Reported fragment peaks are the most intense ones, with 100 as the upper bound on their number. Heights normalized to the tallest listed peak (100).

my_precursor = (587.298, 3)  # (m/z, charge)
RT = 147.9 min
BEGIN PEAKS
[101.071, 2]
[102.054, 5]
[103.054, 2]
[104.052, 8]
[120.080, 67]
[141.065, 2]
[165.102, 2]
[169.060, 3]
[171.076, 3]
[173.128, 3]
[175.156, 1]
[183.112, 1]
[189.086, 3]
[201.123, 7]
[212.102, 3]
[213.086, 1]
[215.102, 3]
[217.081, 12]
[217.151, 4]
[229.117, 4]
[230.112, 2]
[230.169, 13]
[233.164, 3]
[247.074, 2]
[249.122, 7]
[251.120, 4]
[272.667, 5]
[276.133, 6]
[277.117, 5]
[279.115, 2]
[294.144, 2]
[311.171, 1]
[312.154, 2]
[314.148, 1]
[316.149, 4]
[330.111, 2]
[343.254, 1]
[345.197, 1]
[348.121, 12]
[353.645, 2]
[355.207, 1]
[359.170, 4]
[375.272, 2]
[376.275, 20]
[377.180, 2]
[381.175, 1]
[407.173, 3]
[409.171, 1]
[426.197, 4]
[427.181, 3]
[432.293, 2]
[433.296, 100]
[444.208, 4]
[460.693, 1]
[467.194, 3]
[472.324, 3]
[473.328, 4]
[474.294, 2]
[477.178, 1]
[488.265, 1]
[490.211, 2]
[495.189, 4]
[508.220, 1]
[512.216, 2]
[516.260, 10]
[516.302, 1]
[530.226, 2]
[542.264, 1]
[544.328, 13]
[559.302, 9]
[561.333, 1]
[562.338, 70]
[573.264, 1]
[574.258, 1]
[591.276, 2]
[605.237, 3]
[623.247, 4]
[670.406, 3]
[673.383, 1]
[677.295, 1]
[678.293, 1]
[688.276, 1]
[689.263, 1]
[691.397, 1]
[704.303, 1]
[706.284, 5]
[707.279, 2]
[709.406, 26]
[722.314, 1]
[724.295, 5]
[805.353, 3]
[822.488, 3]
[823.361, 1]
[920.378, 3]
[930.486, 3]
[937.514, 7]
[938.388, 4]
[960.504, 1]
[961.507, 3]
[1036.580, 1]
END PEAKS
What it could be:
* TDMFQTVDLFEGK[+229.1629]: 0.99
Source protein: Transgelin (TAGLN, A0ABI8ADB1)
Neutral mass: 1758.872 Da
Residues whose order the peaks leave open: T1-D2
Marked peaks:
- 376.28: y1
- 433.30: y2
- 217.15: y2^2
- 562.34: y3
- 709.41: y4
- 355.21: y4^2
- 822.49: y5
- 937.51: y6
- 1036.58: y7
- 217.08: b2
- 348.12: b3
- 495.19: b4
- 623.25: b5
- 724.30: b6
- 823.36: b7
- 938.39: b8
- 544.33: y3-18
- 272.67: y3-18^2
- 691.40: y4-18
- 330.11: b3-18
- 477.18: b4-18
- 605.24: b5-18
- 706.28: b6-18
- 805.35: b7-18
- 920.38: b8-18
- 189.09: a2
- 467.19: a4
- 173.13: int TV-28
- 183.11: int TV-18
- 201.12: int TV
- 212.10: int QT-18
- 215.10: int VD
- 229.12: int DL
- 230.11: int QT
- 247.07: int DM
- 249.12: int FE-28
- 251.12: int MF-28
- 276.13: int FQ
- 277.12: int FE
- 279.12: int MF
- 316.15: int TVD
- 359.17: int FQT-18
- 377.18: int FQT
- 407.17: int MFQ
- 444.21: int QTVD
- 508.22: int MFQT
- 101.07: immonium Q
- 102.05: immonium E
- 104.05: immonium M
- 120.08: immonium F
- 230.17: cleaved tag

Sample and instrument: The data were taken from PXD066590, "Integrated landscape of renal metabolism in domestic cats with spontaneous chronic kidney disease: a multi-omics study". Sampled organism(s): Felis catus. Sample conditions: material: kidney cortex. Proteolysis was carried out with trypsin. Analysis was carried out on Orbitrap Fusion Lumos.